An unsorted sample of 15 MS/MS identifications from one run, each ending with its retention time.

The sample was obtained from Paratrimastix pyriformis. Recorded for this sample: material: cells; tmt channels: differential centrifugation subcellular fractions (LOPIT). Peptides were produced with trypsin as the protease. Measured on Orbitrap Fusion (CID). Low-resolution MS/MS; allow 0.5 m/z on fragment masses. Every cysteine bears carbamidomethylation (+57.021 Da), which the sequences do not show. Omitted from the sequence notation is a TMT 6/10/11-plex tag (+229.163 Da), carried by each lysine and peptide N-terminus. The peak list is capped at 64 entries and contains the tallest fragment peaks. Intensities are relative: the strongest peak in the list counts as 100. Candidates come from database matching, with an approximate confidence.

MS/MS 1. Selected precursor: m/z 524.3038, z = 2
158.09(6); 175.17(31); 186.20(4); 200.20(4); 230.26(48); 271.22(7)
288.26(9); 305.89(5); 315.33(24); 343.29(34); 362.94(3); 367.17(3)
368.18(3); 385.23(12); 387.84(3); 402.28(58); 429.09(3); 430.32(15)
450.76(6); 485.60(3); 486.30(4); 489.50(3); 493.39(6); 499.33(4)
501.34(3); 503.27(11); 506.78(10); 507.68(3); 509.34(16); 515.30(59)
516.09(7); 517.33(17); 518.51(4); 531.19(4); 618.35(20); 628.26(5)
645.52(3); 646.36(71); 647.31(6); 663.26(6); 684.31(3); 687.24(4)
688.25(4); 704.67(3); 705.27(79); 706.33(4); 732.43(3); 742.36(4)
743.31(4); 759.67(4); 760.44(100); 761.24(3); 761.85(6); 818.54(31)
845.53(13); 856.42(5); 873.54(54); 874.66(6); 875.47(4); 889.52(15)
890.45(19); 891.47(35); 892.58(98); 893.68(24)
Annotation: 175.17 = y1 | 288.26 = y2 | 618.35 = y5 | 705.27 = y6 | 343.29 = b1 | 430.32 = b2 | 517.33 = b3 | 646.36 = b4 | 760.44 = b5 | 873.54 = b6 | 158.09 = y1-NH3 | 271.22 = y2-NH3 | 385.23 = y3-NH3 | 499.33 = b3-H2O | 742.36 = b5-H2O | 743.31 = b5-NH3 | 856.42 = b6-NH3 | 315.33 = a1 | 732.43 = a5 | 845.53 = a6 | 402.28 = y3 or a2 | 515.30 = parent-H2O++ | 518.51 = b3 isotope | 647.31 = b4 isotope | 706.33 = y6 isotope | 874.66 = b6 isotope
ID: ISSENIR
Estimated probability: 99%
Could also be: none
RT (min): 52.2

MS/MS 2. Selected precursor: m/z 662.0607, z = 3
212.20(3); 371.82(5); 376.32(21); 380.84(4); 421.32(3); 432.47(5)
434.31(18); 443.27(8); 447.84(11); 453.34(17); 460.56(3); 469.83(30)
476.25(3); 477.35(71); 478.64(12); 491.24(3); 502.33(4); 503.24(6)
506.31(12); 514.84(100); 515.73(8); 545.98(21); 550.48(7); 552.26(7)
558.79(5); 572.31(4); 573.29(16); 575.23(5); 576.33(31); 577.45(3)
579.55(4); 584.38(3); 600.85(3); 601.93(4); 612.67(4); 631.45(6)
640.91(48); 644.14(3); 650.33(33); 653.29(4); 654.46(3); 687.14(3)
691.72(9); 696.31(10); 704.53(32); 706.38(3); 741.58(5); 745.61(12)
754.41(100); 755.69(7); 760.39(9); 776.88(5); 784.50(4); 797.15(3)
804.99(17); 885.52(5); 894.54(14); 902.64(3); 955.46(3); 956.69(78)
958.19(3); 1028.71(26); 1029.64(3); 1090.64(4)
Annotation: 376.32 = y1 | 477.35 = y2 | 576.33 = y3 | 704.53 = y4 | 1028.71 = y7 | 514.84 = y7++ | 550.48 = y8++ | 600.85 = y9++ | 706.38 = y11++ | 573.29 = b3 | 784.50 = b5 | 885.52 = b6 | 956.69 = b7 | 478.64 = b7++ | 584.38 = b9++ | 640.91 = b10++ | 754.41 = b12++ | 804.99 = b13++ | 469.83 = b7-H2O++ | 745.61 = b12-H2O++ | 506.31 = y7-NH3++ or y7-H2O++ | 577.45 = y3 isotope | 1029.64 = y7 isotope
ID: VMLPNTAPNLQVTK
Estimated probability: 99%
Could also be: none
RT (min): 115.0

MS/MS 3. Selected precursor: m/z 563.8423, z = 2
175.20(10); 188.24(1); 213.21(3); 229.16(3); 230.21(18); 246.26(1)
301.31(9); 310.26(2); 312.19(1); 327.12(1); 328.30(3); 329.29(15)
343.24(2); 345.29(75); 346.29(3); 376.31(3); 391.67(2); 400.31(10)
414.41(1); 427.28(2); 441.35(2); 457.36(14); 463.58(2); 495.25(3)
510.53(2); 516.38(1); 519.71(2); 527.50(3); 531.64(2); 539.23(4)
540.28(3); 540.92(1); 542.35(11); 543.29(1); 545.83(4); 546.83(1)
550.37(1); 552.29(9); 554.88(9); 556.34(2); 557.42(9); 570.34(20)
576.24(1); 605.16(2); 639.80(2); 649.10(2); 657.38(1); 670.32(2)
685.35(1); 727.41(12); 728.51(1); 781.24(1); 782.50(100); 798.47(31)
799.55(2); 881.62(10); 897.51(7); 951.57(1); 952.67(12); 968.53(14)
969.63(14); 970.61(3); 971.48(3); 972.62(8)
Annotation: 175.20 = y1 | 246.26 = y2 | 345.29 = y3 | 557.42 = y5 | 670.32 = y6 | 727.41 = y7 | 798.47 = y8 | 329.29 = b1 | 400.31 = b2 | 457.36 = b3 | 570.34 = b4 | 782.50 = b6 | 881.62 = b7 | 952.67 = b8 | 229.16 = y2-NH3 | 328.30 = y3-NH3 | 301.31 = a1 | 554.88 = parent-H2O++ | 728.51 = y7 isotope | 799.55 = y8 isotope
ID: VAGLPDVAR
Estimated probability: 99%
Could also be: none
RT (min): 84.9

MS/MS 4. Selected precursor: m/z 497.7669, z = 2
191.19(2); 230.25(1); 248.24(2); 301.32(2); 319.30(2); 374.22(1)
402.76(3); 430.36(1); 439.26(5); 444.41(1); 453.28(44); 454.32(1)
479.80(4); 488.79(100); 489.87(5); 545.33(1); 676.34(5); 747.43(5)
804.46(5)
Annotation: 191.19 = y2 | 248.24 = y3 | 676.34 = b4 | 747.43 = b5 | 804.46 = b6 | 488.79 = parent-H2O++
ID: MALMAGTA
Estimated probability: 99%
Could also be: none
RT (min): 107.1

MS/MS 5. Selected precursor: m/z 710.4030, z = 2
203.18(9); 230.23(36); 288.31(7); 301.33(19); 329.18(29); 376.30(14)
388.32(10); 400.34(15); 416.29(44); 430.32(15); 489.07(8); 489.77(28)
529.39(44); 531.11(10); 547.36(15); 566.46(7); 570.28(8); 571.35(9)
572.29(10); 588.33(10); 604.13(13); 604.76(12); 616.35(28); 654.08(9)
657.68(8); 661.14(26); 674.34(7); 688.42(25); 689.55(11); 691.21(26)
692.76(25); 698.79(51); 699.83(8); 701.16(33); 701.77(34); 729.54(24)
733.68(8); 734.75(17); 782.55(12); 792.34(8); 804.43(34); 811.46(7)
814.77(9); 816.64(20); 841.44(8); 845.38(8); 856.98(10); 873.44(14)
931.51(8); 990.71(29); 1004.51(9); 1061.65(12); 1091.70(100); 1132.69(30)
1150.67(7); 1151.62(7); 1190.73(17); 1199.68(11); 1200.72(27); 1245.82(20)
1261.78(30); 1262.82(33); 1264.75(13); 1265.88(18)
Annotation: 288.31 = y2 | 416.29 = y4 | 547.36 = y5 | 691.21 = y7 | 804.43 = y8 | 990.71 = y9 | 1091.70 = y10 | 329.18 = b1 | 430.32 = b2 | 616.35 = b3 | 729.54 = b4 | 816.64 = b5 | 873.44 = b6 | 1004.51 = b7 | 1061.65 = b8 | 1132.69 = b9 | 1245.82 = b10 | 674.34 = y7-NH3 | 301.33 = a1 | 588.33 = a3 | 701.77 = parent-H2O++
ID: VTWLSGMGAIR
Estimated probability: 99%
Could also be: none
RT (min): 120.6

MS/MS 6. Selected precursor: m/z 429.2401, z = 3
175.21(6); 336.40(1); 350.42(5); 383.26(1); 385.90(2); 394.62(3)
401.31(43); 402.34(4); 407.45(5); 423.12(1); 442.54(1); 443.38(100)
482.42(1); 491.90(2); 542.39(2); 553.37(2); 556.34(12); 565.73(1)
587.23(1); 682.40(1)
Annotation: 175.21 = y1 | 401.31 = y3 | 394.62 = y7++ | 443.38 = b6++ | 556.34 = b8++ | 402.34 = y3 isotope
ID: RLAEADPER
Estimated probability: 99%
Could also be: none
RT (min): 39.6

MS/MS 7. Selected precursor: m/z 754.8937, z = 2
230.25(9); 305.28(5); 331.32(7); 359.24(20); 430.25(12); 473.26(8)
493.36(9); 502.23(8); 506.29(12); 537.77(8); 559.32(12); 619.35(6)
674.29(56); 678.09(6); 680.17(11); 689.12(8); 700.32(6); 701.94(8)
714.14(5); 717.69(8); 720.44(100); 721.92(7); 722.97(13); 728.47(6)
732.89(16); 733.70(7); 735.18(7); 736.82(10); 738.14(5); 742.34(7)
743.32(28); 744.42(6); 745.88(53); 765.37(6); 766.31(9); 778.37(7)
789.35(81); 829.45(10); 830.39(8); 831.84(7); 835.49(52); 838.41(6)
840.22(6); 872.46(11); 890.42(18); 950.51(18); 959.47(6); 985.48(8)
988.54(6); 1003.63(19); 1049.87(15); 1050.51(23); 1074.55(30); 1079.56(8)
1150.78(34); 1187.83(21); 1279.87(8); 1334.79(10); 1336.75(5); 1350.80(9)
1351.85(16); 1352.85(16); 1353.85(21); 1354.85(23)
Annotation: 506.29 = y4 | 619.35 = y5 | 720.44 = y6 | 835.49 = y7 | 950.51 = y8 | 1079.56 = y9 | 1150.78 = y10 | 359.24 = b1 | 430.25 = b2 | 559.32 = b3 | 674.29 = b4 | 789.35 = b5 | 890.42 = b6 | 1003.63 = b7 | 1074.55 = b8 | 1334.79 = b10 | 305.28 = y2-NH3 | 872.46 = b6-H2O | 985.48 = b7-H2O | 331.32 = a1 | 745.88 = parent-H2O++
ID: EAEDDTLAIFR
Estimated probability: 99%
Could also be: none
RT (min): 110.0

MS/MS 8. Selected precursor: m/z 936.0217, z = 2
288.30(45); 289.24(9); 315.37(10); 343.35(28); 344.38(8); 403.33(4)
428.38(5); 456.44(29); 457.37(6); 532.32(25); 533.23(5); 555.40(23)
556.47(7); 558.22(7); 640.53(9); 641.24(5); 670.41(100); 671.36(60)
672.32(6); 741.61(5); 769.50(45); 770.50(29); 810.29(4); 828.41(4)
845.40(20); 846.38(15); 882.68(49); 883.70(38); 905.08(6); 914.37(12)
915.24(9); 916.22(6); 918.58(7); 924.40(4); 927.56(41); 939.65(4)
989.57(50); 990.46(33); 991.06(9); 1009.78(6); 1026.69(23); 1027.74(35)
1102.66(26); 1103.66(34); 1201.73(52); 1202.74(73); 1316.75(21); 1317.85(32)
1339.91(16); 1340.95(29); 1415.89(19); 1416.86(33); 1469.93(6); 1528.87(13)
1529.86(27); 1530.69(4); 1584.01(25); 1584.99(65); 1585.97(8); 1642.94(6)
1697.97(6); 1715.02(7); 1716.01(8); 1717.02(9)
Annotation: 288.30 = y2 | 403.33 = y3 | 532.32 = y4 | 845.40 = y7 | 989.57 = y9 | 1102.66 = y10 | 1201.73 = y11 | 1316.75 = y12 | 1415.89 = y13 | 1528.87 = y14 | 343.35 = b1 | 456.44 = b2 | 555.40 = b3 | 670.41 = b4 | 769.50 = b5 | 882.68 = b6 | 939.65 = b7 | 1026.69 = b8 | 1339.91 = b11 | 1584.01 = b13 | 828.41 = y7-NH3 | 1009.78 = b8-NH3 | 315.37 = a1 | 428.38 = a2 | 741.61 = a5 | 457.37 = b2 isotope | 533.23 = y4 isotope | 556.47 = b3 isotope | 770.50 = b5 isotope | 990.46 = y9 isotope
ID: LIVDVLGSPTDEDLR
Estimated probability: 99%
Could also be: none
RT (min): 139.6

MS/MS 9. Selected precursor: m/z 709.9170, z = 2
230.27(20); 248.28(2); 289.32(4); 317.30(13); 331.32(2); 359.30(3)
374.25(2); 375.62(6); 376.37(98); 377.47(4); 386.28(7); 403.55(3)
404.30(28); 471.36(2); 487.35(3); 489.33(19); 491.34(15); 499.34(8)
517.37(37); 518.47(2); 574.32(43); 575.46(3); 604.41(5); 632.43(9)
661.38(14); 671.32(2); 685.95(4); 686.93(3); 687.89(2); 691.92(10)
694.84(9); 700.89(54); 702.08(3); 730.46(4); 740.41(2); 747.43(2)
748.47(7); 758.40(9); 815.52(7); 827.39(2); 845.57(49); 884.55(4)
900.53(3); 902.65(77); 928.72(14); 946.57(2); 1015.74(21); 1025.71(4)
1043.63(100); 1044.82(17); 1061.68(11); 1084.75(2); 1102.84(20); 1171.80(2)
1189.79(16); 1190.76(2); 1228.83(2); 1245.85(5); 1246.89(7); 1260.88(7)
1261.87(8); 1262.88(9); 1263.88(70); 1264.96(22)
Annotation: 376.37 = y1 | 491.34 = y2 | 604.41 = y3 | 661.38 = y4 | 748.47 = y5 | 845.57 = y6 | 902.65 = y7 | 1015.74 = y8 | 1102.84 = y9 | 317.30 = b1 | 404.30 = b2 | 517.37 = b3 | 574.32 = b4 | 671.32 = b5 | 758.40 = b6 | 815.52 = b7 | 928.72 = b8 | 1043.63 = b9 | 359.30 = y1-NH3 | 884.55 = y7-H2O | 1084.75 = y9-H2O | 386.28 = b2-H2O | 499.34 = b3-H2O | 740.41 = b6-H2O | 1025.71 = b9-H2O | 289.32 = a1 | 489.33 = a3 | 900.53 = a8 | 700.89 = parent-H2O++ | 377.47 = y1 isotope | 518.47 = b3 isotope | 575.46 = b4 isotope | 1044.82 = b9 isotope
ID: SSLGPSGLDK
Estimated probability: 99%
Could also be: none
RT (min): 77.9

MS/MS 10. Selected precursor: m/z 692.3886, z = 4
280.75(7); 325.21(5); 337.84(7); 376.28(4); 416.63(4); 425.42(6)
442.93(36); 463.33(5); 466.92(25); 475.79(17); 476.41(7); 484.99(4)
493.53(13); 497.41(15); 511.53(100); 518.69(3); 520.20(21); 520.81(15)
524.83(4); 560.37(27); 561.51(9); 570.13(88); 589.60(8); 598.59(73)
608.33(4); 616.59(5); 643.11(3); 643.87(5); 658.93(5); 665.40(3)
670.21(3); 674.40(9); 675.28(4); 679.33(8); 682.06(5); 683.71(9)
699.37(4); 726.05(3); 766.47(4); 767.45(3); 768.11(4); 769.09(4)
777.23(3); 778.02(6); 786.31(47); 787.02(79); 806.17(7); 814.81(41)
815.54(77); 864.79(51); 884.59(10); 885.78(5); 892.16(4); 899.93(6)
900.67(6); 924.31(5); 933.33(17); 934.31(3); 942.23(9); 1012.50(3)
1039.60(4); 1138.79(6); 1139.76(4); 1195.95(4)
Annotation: 376.28 = y1 | 463.33 = y2 | 560.37 = y3 | 280.75 = y3++ | 674.40 = y4 | 337.84 = y4++ | 884.59 = y6 | 442.93 = y6++ | 493.53 = y7++ | 608.33 = y9++ | 658.93 = y10++ | 786.31 = y13++ | 814.81 = y14++ | 864.79 = y15++ | 899.93 = y16++ | 497.41 = b3 | 665.40 = b5 | 766.47 = b6 | 1039.60 = b9 | 1138.79 = b10 | 570.13 = b10++ | 598.59 = b11++ | 726.05 = b14++ | 942.23 = b18++ | 561.51 = y3 isotope | 675.28 = y4 isotope | 885.78 = y6 isotope | 1139.76 = b10 isotope
ID: APVPATTTAVGPASTETTPINPSK
Estimated probability: 99%
Could also be: none
RT (min): 101.9

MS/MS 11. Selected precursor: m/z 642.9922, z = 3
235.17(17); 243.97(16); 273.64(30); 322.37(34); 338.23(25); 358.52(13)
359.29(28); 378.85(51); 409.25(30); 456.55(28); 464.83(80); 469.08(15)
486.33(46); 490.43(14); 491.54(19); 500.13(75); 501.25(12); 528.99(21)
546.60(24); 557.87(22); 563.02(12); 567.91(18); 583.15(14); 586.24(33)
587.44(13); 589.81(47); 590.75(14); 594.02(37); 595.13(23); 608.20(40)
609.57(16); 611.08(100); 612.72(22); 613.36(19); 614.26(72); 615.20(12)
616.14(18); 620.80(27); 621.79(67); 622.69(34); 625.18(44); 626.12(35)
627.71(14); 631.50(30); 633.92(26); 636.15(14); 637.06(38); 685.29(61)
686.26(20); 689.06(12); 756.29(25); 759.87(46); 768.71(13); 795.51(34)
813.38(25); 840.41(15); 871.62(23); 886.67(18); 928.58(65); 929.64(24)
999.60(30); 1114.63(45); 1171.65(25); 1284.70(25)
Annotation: 338.23 = y2 | 409.25 = y3 | 322.37 = y5++ | 378.85 = y6++ | 871.62 = y7 | 464.83 = y8++ | 1114.63 = y10 | 557.87 = y10++ | 621.79 = y11++ | 486.33 = b3 | 528.99 = b9++ | 1171.65 = b10 | 586.24 = b10++ | 1284.70 = b11 | 759.87 = b13++ | 633.92 = b11-H2O++ | 491.54 = b8-H2O++ or y9-H2O++ | 500.13 = y9++ or b8++ | 795.51 = b14++ or b6-H2O | 928.58 = y8 or b7 | 999.60 = y9 or b8 | 637.06 = parent-H2O+++
ID: AGQQAQDAGDLPHAYR
Estimated probability: 99%
Could also be: none
RT (min): 55.9

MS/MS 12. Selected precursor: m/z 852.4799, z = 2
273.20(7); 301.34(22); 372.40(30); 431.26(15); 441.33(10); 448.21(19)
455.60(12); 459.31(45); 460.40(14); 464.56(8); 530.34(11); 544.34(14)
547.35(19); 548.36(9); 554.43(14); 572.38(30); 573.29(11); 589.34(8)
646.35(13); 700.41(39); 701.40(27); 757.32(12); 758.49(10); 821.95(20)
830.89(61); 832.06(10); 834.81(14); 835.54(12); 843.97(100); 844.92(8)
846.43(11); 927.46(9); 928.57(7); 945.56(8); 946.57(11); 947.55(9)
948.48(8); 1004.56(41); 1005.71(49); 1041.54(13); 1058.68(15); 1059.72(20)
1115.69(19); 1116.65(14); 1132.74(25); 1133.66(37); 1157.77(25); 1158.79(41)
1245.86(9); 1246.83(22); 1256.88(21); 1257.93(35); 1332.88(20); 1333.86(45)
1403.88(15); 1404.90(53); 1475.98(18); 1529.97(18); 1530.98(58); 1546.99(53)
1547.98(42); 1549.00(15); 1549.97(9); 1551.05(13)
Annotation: 448.21 = y4 | 547.35 = y5 | 646.35 = y6 | 846.43 = y8 | 1004.56 = y10 | 1132.74 = y11 | 1245.86 = y12 | 1332.88 = y13 | 1403.88 = y14 | 301.34 = b1 | 372.40 = b2 | 459.31 = b3 | 572.38 = b4 | 700.41 = b5 | 757.32 = b6 | 945.56 = b8 | 1058.68 = b9 | 1157.77 = b10 | 1256.88 = b11 | 1529.97 = b14 | 530.34 = y5-NH3 | 1115.69 = y11-NH3 | 441.33 = b3-H2O | 554.43 = b4-H2O | 1041.54 = b9-NH3 | 544.34 = a4 | 431.26 = a3 or y4-NH3 | 460.40 = b3 isotope | 548.36 = y5 isotope | 573.29 = b4 isotope | 1116.65 = y11-NH3 isotope
ID: AASLQGTSLVVGTDR
Estimated probability: 99%
Could also be: none
RT (min): 90.9

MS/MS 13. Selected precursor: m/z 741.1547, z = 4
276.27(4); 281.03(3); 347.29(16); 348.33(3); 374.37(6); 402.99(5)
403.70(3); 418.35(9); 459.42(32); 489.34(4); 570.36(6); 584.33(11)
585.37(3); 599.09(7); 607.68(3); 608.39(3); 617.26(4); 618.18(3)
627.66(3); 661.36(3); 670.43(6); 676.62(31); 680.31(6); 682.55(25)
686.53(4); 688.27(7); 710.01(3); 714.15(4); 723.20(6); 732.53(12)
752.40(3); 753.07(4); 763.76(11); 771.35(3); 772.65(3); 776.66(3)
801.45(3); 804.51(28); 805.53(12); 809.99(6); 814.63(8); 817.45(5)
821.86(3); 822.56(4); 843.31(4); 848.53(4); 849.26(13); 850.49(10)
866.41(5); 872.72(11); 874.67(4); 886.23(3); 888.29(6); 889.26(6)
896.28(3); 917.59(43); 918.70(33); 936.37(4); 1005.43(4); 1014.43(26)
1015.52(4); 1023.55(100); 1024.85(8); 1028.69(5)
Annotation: 276.27 = y2 | 347.29 = y3 | 418.35 = y4 | 489.34 = y5 | 617.26 = y6 | 688.27 = y7 | 817.45 = y8 | 888.29 = y9 | 710.01 = y14++ | 809.99 = y16++ | 584.33 = b4 | 804.51 = b6 | 917.59 = b7 | 459.42 = b7++ | 763.76 = b13-H2O++ | 585.37 = b4 isotope | 805.53 = b6 isotope
ID: VLAAYGIPTVETVVCATVAEAQAAATR
Estimated probability: 99%
Could also be: none
RT (min): 185.2

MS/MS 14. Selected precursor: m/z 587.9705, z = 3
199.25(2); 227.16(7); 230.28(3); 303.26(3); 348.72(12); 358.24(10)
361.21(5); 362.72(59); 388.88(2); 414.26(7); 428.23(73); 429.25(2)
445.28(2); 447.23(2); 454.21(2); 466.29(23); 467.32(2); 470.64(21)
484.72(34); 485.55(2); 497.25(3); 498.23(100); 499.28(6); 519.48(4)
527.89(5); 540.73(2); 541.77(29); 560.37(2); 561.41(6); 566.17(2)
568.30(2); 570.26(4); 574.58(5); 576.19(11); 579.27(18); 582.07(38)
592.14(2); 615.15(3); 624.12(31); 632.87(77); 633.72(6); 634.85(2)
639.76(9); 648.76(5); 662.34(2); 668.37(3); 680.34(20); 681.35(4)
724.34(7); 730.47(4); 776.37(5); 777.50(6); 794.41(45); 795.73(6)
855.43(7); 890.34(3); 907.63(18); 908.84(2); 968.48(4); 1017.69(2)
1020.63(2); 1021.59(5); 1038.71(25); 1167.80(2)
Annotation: 303.26 = y2 | 466.29 = y3 | 579.27 = y4 | 680.34 = y5 | 907.63 = y7 | 1038.71 = y8 | 632.87 = y10++ | 361.21 = b1 | 498.23 = b2 | 724.34 = b4 | 362.72 = b4++ | 855.43 = b5 | 428.23 = b5++ | 968.48 = b6 | 484.72 = b6++ | 541.77 = b7++ | 648.76 = b9++ | 730.47 = b10++ | 776.37 = y6-H2O | 445.28 = y7-H2O++ | 639.76 = b9-H2O++ | 794.41 = y6 or b11++ | 582.07 = parent-H2O+++ | 467.32 = y3 isotope | 499.28 = b2 isotope | 681.35 = y5 isotope
ID: MHPEMLNTLYQR
Estimated probability: 99%
Could also be: none
RT (min): 87.2

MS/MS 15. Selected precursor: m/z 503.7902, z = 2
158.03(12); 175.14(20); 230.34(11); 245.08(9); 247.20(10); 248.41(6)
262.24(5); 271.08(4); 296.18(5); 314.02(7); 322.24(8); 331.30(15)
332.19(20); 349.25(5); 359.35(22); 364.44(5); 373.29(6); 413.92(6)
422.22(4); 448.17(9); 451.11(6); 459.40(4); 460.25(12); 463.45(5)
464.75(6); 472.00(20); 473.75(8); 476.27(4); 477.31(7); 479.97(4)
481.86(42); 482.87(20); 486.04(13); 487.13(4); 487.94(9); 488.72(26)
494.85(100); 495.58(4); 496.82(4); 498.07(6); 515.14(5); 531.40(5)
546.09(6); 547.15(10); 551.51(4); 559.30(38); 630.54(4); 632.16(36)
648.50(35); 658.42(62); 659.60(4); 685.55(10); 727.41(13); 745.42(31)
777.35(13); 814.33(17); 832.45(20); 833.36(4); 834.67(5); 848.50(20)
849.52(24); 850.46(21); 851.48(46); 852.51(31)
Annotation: 175.14 = y1 | 262.24 = y2 | 349.25 = y3 | 448.17 = y4 | 648.50 = y6 | 359.35 = b1 | 460.25 = b2 | 559.30 = b3 | 658.42 = b4 | 745.42 = b5 | 832.45 = b6 | 158.03 = y1-NH3 | 245.08 = y2-NH3 | 332.19 = y3-NH3 | 727.41 = b5-H2O | 331.30 = a1 | 531.40 = a3 | 494.85 = parent-H2O++ | 659.60 = b4 isotope | 833.36 = b6 isotope
ID: ETVVSSR
Estimated probability: 99%
Could also be: none
RT (min): 40.0